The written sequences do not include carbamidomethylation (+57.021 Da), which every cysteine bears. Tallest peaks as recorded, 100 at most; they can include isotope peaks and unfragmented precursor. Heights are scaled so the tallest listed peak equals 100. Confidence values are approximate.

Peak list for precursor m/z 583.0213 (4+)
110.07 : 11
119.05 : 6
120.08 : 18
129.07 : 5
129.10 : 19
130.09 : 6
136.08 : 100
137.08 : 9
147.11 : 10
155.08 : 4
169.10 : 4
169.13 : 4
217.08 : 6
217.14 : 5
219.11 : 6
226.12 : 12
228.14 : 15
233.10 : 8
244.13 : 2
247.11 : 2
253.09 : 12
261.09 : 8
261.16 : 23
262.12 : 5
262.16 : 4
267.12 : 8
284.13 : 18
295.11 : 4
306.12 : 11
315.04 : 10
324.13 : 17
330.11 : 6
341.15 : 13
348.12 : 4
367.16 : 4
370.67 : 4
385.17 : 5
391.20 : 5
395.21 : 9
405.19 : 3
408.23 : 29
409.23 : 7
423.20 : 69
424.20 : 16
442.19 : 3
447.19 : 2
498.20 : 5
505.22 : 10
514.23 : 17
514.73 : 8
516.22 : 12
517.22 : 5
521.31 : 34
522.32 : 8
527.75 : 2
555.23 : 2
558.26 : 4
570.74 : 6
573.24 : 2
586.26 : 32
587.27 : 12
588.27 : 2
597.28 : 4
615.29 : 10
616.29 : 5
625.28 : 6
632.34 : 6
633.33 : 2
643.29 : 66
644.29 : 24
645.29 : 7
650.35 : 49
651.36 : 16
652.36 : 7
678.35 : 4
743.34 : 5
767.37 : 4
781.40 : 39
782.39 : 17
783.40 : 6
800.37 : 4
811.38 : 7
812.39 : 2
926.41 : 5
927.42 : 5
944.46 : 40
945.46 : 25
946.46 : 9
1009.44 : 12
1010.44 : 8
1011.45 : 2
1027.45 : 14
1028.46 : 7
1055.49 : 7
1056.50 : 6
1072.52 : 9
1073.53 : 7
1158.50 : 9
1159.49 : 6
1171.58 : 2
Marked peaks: y1 +K 147.11, y2 +N 261.16, y3 +F 408.23, y4 +L 521.31, y5 +E 650.35, y6 +M 781.40, y6²⁺ 391.20, y7 +Y 944.46, y8 +Q 1072.52, y9 +V 1171.58, b2 +HD 253.09, b3 +A 324.13, b4 +V 423.20, b5 +Y 586.26, b6 +G 643.29, b7²⁺ +P 370.67, b8 +A 811.38, b10 +DT 1027.45, b10²⁺ 514.23, y1-H2O 129.10, y1-NH3 130.09, y2-NH3 244.13, y5-H2O 632.34, y8-NH3 1055.49, y8-H2O²⁺ 527.75, b3-H2O 306.12, b4-H2O 405.19, b6-H2O 625.28, b10-H2O 1009.44, b10-H2O²⁺ 505.22, b11-H2O²⁺ 570.74, a4 395.21, a6 615.29, int. GP 155.08, int. PA 169.10, int. DT 217.08, int. GPA 226.12, int. VQ 228.14, int. TM 233.10, int. ME 261.09, int. FN 262.12, int. YM-CO 267.12, int. PAD 284.13, int. YM 295.11, int. DTM-H2O 330.11, int. GPAD 341.15, int. DTM 348.12, int. PADT 385.17, int. DTMV 447.19, int. PADTM 516.22, imm. H 110.07, imm. F 120.08, imm. Y 136.08, imm. Y iso1 137.08, y2 iso1 262.16, y3 iso1 409.23, b4 iso1 424.20, b10²⁺ iso1 514.73, int. PADTM iso1 517.22, y4 iso1 522.32, b5 iso1 587.27, b5 iso2 588.27, a6 iso1 616.29, b6 iso1 644.29, b6 iso2 645.29, y5 iso1 651.36, y5 iso2 652.36, y6 iso1 782.39, y6 iso2 783.40, b8 iso1 812.39, y7 iso1 945.46, b10-H2O iso1 1010.44, b10-H2O iso2 1011.45, y8-NH3 iso1 1056.50, y8 iso1 1073.53
Peptide candidates:
  HDAVYGPADTMVQYMELFNK (confidence 0.99)
Formula: C104H153N25O32S2
Theoretical neutral mass: 2328.0555 Da
Explained intensity: 90%
Backbone bonds with an ion: 17 of 19
Source protein: Mediator of RNA polymerase II transcription subunit 20 (MED20, Q9H944)
Organism: Homo sapiens
Residues whose order the peaks leave open: H1-D2, D9-T10

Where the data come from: The sample was prepared from Homo sapiens. Digestion of the proteins employed trypsin. MS/MS fragmentation: HCD.